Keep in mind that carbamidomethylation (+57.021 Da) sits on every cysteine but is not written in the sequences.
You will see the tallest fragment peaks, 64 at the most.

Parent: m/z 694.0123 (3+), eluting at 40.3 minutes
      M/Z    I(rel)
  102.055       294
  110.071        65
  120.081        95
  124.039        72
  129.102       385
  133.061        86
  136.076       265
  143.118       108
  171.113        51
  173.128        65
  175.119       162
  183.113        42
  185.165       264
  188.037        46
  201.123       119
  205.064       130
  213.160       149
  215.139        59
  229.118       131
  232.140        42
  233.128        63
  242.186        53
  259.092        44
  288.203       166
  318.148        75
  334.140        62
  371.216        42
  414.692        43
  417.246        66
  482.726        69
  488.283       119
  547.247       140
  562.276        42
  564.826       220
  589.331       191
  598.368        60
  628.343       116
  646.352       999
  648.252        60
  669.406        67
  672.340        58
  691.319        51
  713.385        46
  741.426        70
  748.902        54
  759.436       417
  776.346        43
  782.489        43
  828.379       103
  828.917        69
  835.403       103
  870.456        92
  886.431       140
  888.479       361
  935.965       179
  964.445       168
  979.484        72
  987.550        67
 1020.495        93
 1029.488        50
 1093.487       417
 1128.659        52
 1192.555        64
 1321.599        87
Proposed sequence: GM(ox)LKPEYEEVELGTAEIR (confident)
Mods: oxidation on M2 | Calculated mass: 2079.0194 Da | Error: -2.1 ppm | Explained intensity: 64% | Residues whose order the peaks leave open: G1-M2, K4-E6
Ions assigned:
102.055,Imm-E
136.076,Imm-Y
143.118,internal LG-CO
171.113,internal LG
175.119,y1
201.123,internal EV-CO
205.064,b2
229.118,internal EV
242.186,internal LK
259.092,internal EE
288.203,y2
318.148,b3
371.216,y7-H2O^2
417.246,y3
482.726,b8^2
488.283,y4
547.247,b9^2
589.331,y5
628.343,y6-H2O
646.352,y6
648.252,internal PEYEE
672.340,b6
741.426,y7-H2O
759.436,y7
835.403,b7
888.479,y8
964.445,b8
987.550,y9
1029.488,b9-CH4SO
1093.487,b9
1192.555,b10
1321.599,b11

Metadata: The proteins underwent trypsin digestion. Fragmentation was carried out by HCD, with Orbitrap Exploris 480 as the instrument.